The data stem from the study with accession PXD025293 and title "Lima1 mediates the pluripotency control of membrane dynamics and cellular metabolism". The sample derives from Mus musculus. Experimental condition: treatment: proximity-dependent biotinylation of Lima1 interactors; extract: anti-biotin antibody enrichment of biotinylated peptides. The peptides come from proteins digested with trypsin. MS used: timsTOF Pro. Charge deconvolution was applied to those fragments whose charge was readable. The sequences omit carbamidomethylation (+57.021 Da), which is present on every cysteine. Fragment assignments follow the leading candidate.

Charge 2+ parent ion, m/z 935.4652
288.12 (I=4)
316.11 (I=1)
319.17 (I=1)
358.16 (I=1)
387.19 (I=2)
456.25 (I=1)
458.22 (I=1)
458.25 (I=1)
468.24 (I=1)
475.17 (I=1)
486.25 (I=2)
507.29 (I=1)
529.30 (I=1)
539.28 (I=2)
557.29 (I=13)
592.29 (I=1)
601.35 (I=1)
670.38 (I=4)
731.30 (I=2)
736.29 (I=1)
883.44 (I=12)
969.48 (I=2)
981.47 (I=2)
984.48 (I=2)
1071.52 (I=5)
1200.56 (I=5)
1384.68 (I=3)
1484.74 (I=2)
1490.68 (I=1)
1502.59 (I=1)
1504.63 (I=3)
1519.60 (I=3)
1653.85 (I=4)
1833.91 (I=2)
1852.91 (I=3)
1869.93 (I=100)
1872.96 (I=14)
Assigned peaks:
288.12 → b3
387.19 → b4
468.24 → b5-H2O
486.25 → b5
529.30 → a6
539.28 → b6-H2O
557.29 → b6
670.38 → b7
883.44 → y9
969.48 → b10-H2O
984.48 → y10
1071.52 → y11
1200.56 → y12
1384.68 → y14
1653.85 → y17
1869.93 → p
Leading candidate: TDAVVAIESTPGHSSVSGR
Est. probability: 99%
Mods: none | Calculated monoisotopic mass: 1868.9228 Da | Mass error: -3.7 ppm | Cleavages seen: 9 of 18 | Observed mass: 1868.916 Da